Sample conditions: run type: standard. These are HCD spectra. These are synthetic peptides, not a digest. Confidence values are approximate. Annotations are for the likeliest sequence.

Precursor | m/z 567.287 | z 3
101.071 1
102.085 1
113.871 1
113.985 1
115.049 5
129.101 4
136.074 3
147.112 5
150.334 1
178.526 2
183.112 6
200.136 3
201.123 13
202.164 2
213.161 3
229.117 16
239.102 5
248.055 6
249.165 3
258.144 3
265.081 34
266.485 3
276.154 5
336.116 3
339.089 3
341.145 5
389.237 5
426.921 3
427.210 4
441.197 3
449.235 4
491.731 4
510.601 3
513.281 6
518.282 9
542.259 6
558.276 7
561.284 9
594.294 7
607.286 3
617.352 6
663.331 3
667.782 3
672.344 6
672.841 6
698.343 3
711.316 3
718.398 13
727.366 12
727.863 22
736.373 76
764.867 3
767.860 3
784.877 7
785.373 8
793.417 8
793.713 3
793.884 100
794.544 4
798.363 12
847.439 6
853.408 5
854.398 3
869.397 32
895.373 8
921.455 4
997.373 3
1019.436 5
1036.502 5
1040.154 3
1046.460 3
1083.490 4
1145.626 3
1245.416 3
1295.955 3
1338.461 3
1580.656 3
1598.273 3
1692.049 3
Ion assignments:
101.07 imm(Q)
115.05 internal GG
129.10 y1-H2O
147.11 y1
201.12 a2
229.12 b2
258.14 y2-H2O
276.15 y2
341.15 internal PGGE
389.24 y3
427.21 b8 2+
491.73 b9 2+
513.28 b4
518.28 y4
542.26 b10 2+
561.28 parent-H2O 3+
594.29 y11 2+
617.35 y5
663.33 y12-H2O 2+
672.34 y12 2+
672.84 y12 2+ isotope
718.40 y6
727.37 y13-H2O 2+
727.86 y13-NH3 2+
736.37 y13 2+
784.88 y14-H2O 2+
785.37 y14-NH3 2+
793.88 y14 2+
847.44 y7
853.41 b8
1083.49 b10
Top candidate: LDQRPGGEETVEIEK - 0.99
PTMs: none; Chemical formula: C71H118N20O28; Matched intensity: 63%; Precursor neutral mass: 1698.839 Da